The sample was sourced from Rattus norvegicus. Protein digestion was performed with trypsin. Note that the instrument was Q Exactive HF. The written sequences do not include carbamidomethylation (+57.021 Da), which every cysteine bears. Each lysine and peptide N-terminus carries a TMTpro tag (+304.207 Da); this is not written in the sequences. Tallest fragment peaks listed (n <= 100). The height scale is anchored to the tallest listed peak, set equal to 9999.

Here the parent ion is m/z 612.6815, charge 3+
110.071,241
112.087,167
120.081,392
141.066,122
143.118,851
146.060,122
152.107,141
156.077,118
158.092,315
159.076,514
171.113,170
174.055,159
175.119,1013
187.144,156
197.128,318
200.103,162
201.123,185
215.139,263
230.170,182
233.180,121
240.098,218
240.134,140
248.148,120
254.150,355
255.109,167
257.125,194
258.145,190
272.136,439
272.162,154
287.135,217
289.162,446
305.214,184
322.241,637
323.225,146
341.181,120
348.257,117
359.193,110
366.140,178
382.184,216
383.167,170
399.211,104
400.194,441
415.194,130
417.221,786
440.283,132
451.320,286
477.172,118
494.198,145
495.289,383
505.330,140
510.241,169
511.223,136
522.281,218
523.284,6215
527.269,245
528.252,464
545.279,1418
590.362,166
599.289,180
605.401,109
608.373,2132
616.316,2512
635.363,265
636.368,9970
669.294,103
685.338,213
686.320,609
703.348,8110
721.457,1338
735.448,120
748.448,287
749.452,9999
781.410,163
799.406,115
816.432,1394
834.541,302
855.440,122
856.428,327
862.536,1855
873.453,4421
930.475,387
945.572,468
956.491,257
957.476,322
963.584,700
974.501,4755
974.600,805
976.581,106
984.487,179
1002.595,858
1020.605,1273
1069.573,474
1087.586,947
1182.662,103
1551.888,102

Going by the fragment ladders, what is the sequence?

In neutral form, the 3+ precursor at m/z 612.6815 has a mass of 1835.023 Da.

Reading the y ions from the C-terminus, with water plus a proton (19.018) as the start:
y1 175.119: +156.101 = R
y2 289.162: +114.043 = N
y3 417.221: +128.059 = Q
y4 545.279: +128.058 = Q
y5 616.316: +71.037 = A
y6 703.348: +87.032 = S
y7 816.432: +113.084 = L/I
y8 873.453: +57.021 = G
y9 974.501: +101.048 = T
y10 1087.586: +113.085 = L/I
Between the last y ion and the whole peptide (MH+): 748.44 = an open gap

b ladder from the N-terminus, baseline proton = 1.007:
b? 523.284: +522.277 = tentatively A + M(+15.99), or M + S, after taking off the terminal +304.21, order unknown
b? 636.368: +113.084 = L/I
b? 749.452: +113.084 = L/I
b? 862.536: +113.084 = L/I
b? 963.584: +101.048 = T
b? 1020.605: +57.021 = G

Result: <gap 522.277>LLLTGLSAQQNR, incomplete where a mass is shown. Read L as L or I.

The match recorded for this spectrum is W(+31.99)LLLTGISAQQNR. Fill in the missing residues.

522.277: (+304.21)-W(+31.99), 522.276 by calculation
Peptide mass: 1835.023 Da (calculated).

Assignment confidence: highly likely
Annotated peaks: {"b3": 749.45, "b2": 636.37, "y6": 703.35, "b1": 523.28, "y9": 974.50, "y8": 873.45, "y5": 616.32, "a2": 608.37, "b4": 862.54, "y4": 545.28, "y7": 816.43, "a3": 721.46, "b6": 1020.61, "y1": 175.12, "y10": 1087.59, "b6-H2O": 1002.60, "int. GI-CO": 143.12, "y3": 417.22, "b5": 963.58, "y6-NH3": 686.32, "int. TG": 159.08, "y10-H2O": 1069.57, "b5-H2O": 945.57, "y4-NH3": 528.25, "y2": 289.16, "y3-NH3": 400.19, "y2-NH3": 272.14, "a1": 495.29, "int. LTG-H2O": 254.15, "y8-NH3": 856.43, "y9-NH3": 957.48, "int. LT-H2O": 197.13, "y1-NH3": 158.09, "a4": 834.54, "int. LT": 215.14, "y9-H2O": 956.49, "y4-H2O": 527.27, "int. SAQ": 287.14, "y6-H2O": 685.34, "int. QQ": 257.13, "int. GIS": 258.15, "int. IS": 201.12, "cleaved tag": 305.21, "y5-NH3": 599.29, "int. GI": 171.11, "imm(R-NH3)": 112.09, "int. AQ": 200.10, "int. LT-CO": 187.14, "int. LTG": 272.16, "int. GIS-H2O": 240.13, "int. SAQQ": 415.19, "int. TG-H2O": 141.07, "y8-H2O": 855.44, "y7-NH3": 799.41, "int. TGIS": 359.19, "y3-H2O": 399.21, "y11-H2O": 1182.66}